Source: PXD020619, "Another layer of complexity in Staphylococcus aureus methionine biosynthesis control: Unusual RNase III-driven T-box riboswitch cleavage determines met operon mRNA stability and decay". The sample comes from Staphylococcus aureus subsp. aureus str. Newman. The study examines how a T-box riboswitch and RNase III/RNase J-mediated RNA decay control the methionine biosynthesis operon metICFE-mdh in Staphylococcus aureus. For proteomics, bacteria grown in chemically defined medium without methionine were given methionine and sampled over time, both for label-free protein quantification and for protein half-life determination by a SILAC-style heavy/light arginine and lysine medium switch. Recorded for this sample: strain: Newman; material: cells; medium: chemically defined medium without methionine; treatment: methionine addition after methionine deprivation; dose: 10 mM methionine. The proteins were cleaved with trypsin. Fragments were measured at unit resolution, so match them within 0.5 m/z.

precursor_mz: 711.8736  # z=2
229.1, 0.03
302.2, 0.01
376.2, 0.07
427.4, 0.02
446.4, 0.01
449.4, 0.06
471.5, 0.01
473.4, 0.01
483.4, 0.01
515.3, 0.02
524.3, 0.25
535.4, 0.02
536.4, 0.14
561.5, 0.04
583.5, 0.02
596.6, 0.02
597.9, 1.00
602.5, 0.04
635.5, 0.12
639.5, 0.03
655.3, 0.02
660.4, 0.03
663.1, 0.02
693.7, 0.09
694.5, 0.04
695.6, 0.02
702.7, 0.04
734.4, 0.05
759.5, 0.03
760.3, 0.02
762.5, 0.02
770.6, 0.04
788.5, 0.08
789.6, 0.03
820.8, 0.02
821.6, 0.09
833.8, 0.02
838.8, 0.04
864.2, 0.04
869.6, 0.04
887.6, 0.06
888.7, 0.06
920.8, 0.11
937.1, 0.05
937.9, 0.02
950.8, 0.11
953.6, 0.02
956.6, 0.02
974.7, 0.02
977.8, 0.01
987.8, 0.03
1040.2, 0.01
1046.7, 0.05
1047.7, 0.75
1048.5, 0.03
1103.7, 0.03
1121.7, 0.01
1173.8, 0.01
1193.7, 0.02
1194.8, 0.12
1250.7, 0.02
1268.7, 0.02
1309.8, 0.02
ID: LDFPESVVSFFK[+8.0142]
Confidence: near certain
Calculated mass: 1421.7322 Da; Matched intensity: 75%; Bond coverage: 11 of 11; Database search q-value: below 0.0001; Observed mass: 1421.733 Da; Order not shown by the fragments: none
Fragment matches: 229.1 -> b2, 376.2 -> b3, 449.4 -> y3, 473.4 -> b4, 524.3 -> y9^2+, 536.4 -> y4, 597.9 -> y10^2+, 602.5 -> b5, 635.5 -> y5, 734.4 -> y6, 770.6 -> b7-18, 788.5 -> b7, 789.6 -> b7 isotope, 821.6 -> y7, 869.6 -> b8-18, 887.6 -> b8, 950.8 -> y8, 956.6 -> b9-18, 1047.7 -> y9, 1048.5 -> y9 isotope, 1103.7 -> b10-18, 1121.7 -> b10, 1194.8 -> y10, 1250.7 -> b11-18, 1268.7 -> b11, 1309.8 -> y11